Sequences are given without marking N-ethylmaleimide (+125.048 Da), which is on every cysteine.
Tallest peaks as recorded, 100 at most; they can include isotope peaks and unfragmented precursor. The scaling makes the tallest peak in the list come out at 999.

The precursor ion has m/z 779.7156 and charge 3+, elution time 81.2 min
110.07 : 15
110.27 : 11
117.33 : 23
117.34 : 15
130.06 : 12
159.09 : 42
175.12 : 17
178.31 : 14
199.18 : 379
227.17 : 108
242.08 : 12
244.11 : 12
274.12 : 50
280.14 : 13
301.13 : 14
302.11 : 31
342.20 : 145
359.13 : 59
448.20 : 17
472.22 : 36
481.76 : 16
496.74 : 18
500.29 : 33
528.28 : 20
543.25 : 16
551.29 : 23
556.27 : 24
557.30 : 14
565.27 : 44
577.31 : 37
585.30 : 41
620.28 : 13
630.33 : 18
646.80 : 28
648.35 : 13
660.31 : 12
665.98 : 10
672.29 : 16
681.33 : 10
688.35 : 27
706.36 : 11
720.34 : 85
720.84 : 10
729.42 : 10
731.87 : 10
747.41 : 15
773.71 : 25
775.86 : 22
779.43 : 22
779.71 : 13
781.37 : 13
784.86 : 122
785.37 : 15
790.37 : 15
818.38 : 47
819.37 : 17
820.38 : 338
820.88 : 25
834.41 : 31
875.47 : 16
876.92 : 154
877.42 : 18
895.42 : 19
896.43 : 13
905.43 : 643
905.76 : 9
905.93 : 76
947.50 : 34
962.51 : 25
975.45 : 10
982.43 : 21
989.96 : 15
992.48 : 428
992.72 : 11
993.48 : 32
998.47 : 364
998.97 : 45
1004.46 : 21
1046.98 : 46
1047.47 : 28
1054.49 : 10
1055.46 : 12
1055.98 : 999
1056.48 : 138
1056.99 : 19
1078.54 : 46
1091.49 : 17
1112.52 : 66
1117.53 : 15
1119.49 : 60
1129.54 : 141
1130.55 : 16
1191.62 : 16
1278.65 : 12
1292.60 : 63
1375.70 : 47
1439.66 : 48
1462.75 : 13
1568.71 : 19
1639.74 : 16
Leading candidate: LIDWGLAEFYHPNTEYNVR
Est. probability: 0.99
PTMs: none | Monoisotopic mass: 2336.1226 Da | Observed mass: 2336.125 Da
Explained peaks:
* 110.07 = immonium H
* 159.09 = immonium W
* 175.12 = y1
* 199.18 = a2
* 227.17 = b2
* 244.11 = int WG
* 274.12 = int DW-CO
* 301.13 = int YH
* 302.11 = int DW
* 342.20 = b3
* 359.13 = int DWG
* 448.20 = int FYH
* 472.22 = int IDWG
* 496.74 = y8 2+
* 500.29 = a4
* 528.28 = b4
* 551.29 = y4
* 556.27 = y9-H2O 2+
* 557.30 = a5
* 565.27 = y9 2+
* 585.30 = b5
* 646.80 = y10 2+
* 665.98 = y16 3+
* 720.34 = y11 2+
* 720.84 = y11 2+ iso1
* 773.71 = prec-H2O 3+
* 775.86 = y12-H2O 2+
* 784.86 = y12 2+
* 820.38 = y13 2+
* 820.88 = y13 2+ iso1
* 876.92 = y14 2+
* 877.42 = y14 2+ iso1
* 895.42 = y7
* 896.43 = y7 iso1
* 905.43 = y15 2+
* 905.93 = y15 2+ iso1
* 975.45 = b16 2+
* 989.96 = y16-NH3 2+
* 992.48 = y8
* 993.48 = y8 iso1
* 998.47 = y16 2+
* 998.97 = y16 2+ iso1
* 1046.98 = y17-H2O 2+
* 1047.47 = y17-H2O 2+ iso1
* 1055.98 = y17 2+
* 1056.48 = y17 2+ iso1
* 1056.99 = y17 2+ iso2
* 1112.52 = y18 2+
* 1129.54 = y9
* 1130.55 = y9 iso1
* 1292.60 = y10
* 1439.66 = y11
* 1568.71 = y12
* 1639.74 = y13

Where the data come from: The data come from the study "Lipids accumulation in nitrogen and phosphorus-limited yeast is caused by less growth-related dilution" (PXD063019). Species listed for the study: Yarrowia lipolytica and Rhodotorula toruloides. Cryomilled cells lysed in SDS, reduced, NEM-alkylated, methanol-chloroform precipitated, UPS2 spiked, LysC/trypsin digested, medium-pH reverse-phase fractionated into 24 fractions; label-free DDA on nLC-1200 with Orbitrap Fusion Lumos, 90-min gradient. Sample details: strain: IFO0880; material: cells; method: label-free data-dependent acquisition, Orbitrap Fusion Lumos. The digestion used trypsin. Ions fragmented via HCD.